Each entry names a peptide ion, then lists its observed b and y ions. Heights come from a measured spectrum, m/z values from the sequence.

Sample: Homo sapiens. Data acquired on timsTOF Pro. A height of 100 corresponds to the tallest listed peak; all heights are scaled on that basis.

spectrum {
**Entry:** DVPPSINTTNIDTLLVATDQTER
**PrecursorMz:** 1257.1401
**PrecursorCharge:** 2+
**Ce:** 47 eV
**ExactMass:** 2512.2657
Product m/z	Relative (%)	label
304.162	60	y2
405.209	72	y3
533.268	28	y4
609.324	45	b6
648.295	42	y5
723.367	52	b7
749.342	52	y6
820.380	100	y7
919.448	15	y8
1032.532	85	y9
1145.616	42	y10
1152.589	22	b11
1246.664	32	y11
1474.775	26	y13
1693.901	21	b16
}

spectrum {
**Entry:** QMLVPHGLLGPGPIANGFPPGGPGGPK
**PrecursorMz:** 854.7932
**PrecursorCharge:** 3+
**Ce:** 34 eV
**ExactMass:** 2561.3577
Product m/z	Relative (%)	label
260.106	30	b2
301.187	44	y3
373.190	92	b3
382.200	59	b7²⁺
382.208	56	y9²⁺
455.261	33	y5
472.259	87	b4
512.283	45	y6
569.304	22	y7
569.312	45	b5
576.793	32	y13²⁺
600.832	55	b12²⁺
633.336	33	y14²⁺
649.358	47	b13²⁺
666.357	33	y8
681.862	70	y15²⁺
705.900	14	b14²⁺
706.370	5	b6
741.419	76	b15²⁺
758.899	75	y17²⁺
763.392	70	b7
763.410	100	y9
787.410	50	y18²⁺
798.440	62	b16²⁺
826.951	42	b17²⁺
876.476	22	b8
900.485	39	b18²⁺
900.494	35	y20²⁺
910.478	35	y10
967.500	50	y11
989.560	67	b9
997.538	55	b20²⁺
1026.048	27	b21²⁺
1046.060	16	y23²⁺
1046.582	25	b10
1081.542	34	y12
1095.595	50	y24²⁺
1143.634	13	b11
1152.580	16	y13
1160.107	44	b25²⁺
1200.656	48	b12
1265.664	47	y14
}

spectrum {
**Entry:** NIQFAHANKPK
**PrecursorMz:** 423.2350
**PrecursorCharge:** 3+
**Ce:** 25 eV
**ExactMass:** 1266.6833
Product m/z	Relative (%)	label
279.174	39	y5²⁺
347.703	84	y6²⁺
383.222	100	y7²⁺
456.756	38	y8²⁺
503.261	42	b4
512.770	72	b9²⁺
520.785	60	y9²⁺
557.341	63	y5
574.298	91	b5
577.327	62	y10²⁺
694.399	54	y6
765.437	45	y7
}

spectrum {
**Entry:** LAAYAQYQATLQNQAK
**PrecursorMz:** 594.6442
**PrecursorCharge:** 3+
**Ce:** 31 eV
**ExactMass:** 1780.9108
Product m/z	Relative (%)	label
256.166	100	b3
401.725	43	y7²⁺
419.229	39	b4
460.251	30	y4
490.266	73	b5
588.310	70	y5
618.325	55	b6
701.394	89	y6
781.388	55	b7
802.442	29	y7
873.479	67	y8
909.446	24	b8
1001.537	38	y9
1363.696	31	y12
}

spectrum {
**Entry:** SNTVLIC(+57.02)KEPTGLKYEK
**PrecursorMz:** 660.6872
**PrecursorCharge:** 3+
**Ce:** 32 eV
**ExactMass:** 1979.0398
Product m/z	Relative (%)	label
202.082	100	b2
284.160	66	y4²⁺
303.130	12	b3
369.213	74	y6²⁺
402.198	63	b4
439.219	52	y3
468.263	49	y8²⁺
515.282	38	b5
532.785	55	y9²⁺
567.314	51	y4
596.832	37	y10²⁺
628.366	27	b6
676.848	93	y11²⁺
733.390	54	y12²⁺
737.419	57	y6
789.932	68	y13²⁺
838.467	41	y7
839.466	50	y14²⁺
889.990	41	y15²⁺
935.520	50	y8
1045.535	28	b9
1064.562	29	y9
}

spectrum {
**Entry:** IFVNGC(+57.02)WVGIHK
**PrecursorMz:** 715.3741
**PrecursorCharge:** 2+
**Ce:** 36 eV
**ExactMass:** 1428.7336
Product m/z	Relative (%)	label
261.160	61	b2
284.172	53	y2
360.228	74	b3
454.277	54	y4
474.271	47	b4
553.346	85	y5
739.425	86	y6
956.477	49	y8
976.471	18	b8
1033.492	43	b9
1070.520	100	y9
1169.588	54	y10
}

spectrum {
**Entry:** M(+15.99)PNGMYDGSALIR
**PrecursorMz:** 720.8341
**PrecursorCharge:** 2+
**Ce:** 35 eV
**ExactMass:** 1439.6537
Product m/z	Relative (%)	label
245.095	43	b2
288.203	40	y2
359.138	79	b3
416.160	78	b4
472.324	52	y4
547.200	63	b5
559.356	75	y5
616.378	77	y6
710.264	43	b6
731.405	81	y7
894.468	100	y8
1025.508	48	y9
1082.530	65	y10
1196.573	57	y11
1293.626	38	y12
}

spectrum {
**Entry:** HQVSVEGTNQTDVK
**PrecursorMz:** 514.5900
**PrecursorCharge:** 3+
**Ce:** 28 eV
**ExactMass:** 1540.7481
Product m/z	Relative (%)	label
365.193	46	b3
452.225	42	b4
462.256	43	y4
551.294	96	b5
590.314	74	y5
680.336	44	b6
704.357	95	y6
737.358	100	b7
805.405	57	y7
862.427	64	y8
1296.582	49	b12
}

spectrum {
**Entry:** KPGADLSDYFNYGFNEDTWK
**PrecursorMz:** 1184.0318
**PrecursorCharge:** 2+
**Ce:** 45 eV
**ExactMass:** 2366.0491
Product m/z	Relative (%)	label
469.241	87	b5
582.325	74	b6
784.384	68	b8
792.352	72	y6
939.421	57	y7
947.447	36	b9
1159.505	100	y9
1208.558	29	b11
}

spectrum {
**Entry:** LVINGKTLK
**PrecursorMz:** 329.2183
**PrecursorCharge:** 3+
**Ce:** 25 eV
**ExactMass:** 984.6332
Product m/z	Relative (%)	label
260.197	80	y2
361.245	99	y3
489.340	82	y4
546.361	85	y5
660.404	100	y6
773.488	32	y7
}

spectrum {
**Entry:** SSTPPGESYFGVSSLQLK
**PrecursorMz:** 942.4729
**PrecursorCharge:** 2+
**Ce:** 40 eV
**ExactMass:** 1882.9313
Product m/z	Relative (%)	label
260.197	53	y2
276.119	33	b3
373.172	18	b4
388.255	67	y3
470.225	36	b5
501.340	33	y4
527.246	46	b6
588.372	40	y5
656.289	78	b7
675.404	100	y6
743.321	56	b8
774.472	22	y7
831.493	93	y8
906.384	59	b9
978.562	56	y9
1053.452	17	b10
1110.474	23	b11
1141.625	4	y10
1209.542	18	b12
1228.657	47	y11
1357.700	16	y12
1414.721	9	y13
1496.690	15	b15
1511.774	22	y14
1608.827	14	y15
}

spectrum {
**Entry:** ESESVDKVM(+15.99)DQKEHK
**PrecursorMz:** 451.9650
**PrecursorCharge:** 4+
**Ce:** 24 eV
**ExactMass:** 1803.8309
Product m/z	Relative (%)	label
284.172	67	y2
413.214	63	y3
515.753	100	y8²⁺
541.309	83	y4
637.314	46	y10²⁺
669.368	86	y5
730.364	70	y12²⁺
838.401	36	y14²⁺
931.430	39	y7
}

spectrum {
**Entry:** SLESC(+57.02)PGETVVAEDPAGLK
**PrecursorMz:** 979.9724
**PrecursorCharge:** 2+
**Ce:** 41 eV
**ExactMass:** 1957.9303
Product m/z	Relative (%)	label
485.308	48	y5
729.378	96	y7
731.303	95	b7
800.415	100	y8
899.483	55	y9
}